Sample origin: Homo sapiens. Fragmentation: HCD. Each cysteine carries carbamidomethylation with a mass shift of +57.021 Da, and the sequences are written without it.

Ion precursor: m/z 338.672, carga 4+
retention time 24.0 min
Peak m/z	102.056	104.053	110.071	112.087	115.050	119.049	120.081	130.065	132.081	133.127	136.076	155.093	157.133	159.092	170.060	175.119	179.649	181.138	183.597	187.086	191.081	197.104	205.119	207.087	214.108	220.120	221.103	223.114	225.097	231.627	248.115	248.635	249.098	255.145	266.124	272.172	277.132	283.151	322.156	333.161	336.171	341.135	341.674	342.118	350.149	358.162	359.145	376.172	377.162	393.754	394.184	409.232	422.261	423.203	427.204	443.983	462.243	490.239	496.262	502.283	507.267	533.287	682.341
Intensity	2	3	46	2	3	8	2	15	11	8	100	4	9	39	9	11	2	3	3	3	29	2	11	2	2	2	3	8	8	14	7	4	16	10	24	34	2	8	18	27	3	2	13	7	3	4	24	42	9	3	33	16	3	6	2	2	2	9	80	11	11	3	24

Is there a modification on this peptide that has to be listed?
No, there is none to report.

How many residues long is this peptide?
Peptide length = 10 residues.

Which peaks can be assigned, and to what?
{"110.07": "imm. H", "112.09": "imm. R-NH3", "136.08": "imm. Y", "159.09": "imm. W", "175.12": "y1", "197.10": "int SH-CO", "205.12": "y3++", "207.09": "int SH-H2O", "225.10": "int SH", "248.12": "b2-H2O", "248.64": "y4++", "249.10": "b2-NH3", "255.15": "y2-NH3", "266.12": "b2", "272.17": "y2", "322.16": "int YW-CO", "333.16": "y5-NH3++", "341.67": "y5++", "350.15": "int YW", "376.17": "b3-H2O", "394.18": "b3", "409.23": "y3", "423.20": "y6++", "490.24": "b4-NH3", "496.26": "y4", "507.27": "b4", "682.34": "y5"}

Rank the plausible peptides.
HQQLYWSHPR - 0.99

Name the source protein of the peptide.
Small ribosomal subunit protein uS14 (RPS29, P62273), residues 3 to 12.

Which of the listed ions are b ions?
b2, b3 and b4.

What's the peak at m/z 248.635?
The annotation at m/z 248.635 is y4++, which stands for the last 4 residues (SHPR), charge 2+.

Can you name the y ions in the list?
y1, y2, y3, y4, y5 and y6.